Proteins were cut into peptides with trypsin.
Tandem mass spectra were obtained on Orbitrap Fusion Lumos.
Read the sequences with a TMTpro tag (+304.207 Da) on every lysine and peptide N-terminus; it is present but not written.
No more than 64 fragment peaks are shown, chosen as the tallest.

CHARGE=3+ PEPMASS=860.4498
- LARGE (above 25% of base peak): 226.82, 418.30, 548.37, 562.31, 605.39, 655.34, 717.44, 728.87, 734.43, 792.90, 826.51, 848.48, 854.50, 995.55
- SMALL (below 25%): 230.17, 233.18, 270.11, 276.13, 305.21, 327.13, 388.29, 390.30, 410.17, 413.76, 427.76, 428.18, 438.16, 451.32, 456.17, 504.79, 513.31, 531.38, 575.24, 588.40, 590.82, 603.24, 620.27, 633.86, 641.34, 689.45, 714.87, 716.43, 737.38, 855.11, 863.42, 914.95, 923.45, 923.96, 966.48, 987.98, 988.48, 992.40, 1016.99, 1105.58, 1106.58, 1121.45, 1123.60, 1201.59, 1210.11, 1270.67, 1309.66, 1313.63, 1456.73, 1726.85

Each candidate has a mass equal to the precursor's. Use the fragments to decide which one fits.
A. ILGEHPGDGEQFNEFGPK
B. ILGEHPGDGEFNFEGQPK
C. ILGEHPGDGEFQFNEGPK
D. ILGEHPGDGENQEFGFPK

The answer is C. A count of matched b and y ions gives 22 for A, 19 for B, 25 for C and 18 for D.

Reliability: near certain
Peak identities: 270.11 = int. PGD | 276.13 = int. FQ | 305.21 = tag ion | 327.13 = int. PGDG | 390.30 = a1 | 418.30 = b1 | 427.76 = b5^2 | 451.32 = y1 | 456.17 = int. PGDGE | 504.79 = b7^2 | 531.38 = b2 | 548.37 = y2 | 562.31 = b8^2 | 588.40 = b3 | 590.82 = b9^2 | 603.24 = int. PGDGEF | 605.39 = y3 | 655.34 = b10^2 | 689.45 = a4 | 716.43 = y4-H2O | 717.44 = b4 | 728.87 = b11^2 | 734.43 = y4 | 792.90 = b12^2 | 826.51 = a5 | 848.48 = y5 | 854.50 = b5 | 863.42 = y13^2 | 914.95 = b14-NH3^2 | 923.45 = b14^2 | 987.98 = b15^2 | 995.55 = y6 | 1106.58 = y7-NH3 | 1123.60 = b8 | 1270.67 = y8 | 1309.66 = b10 | 1456.73 = b11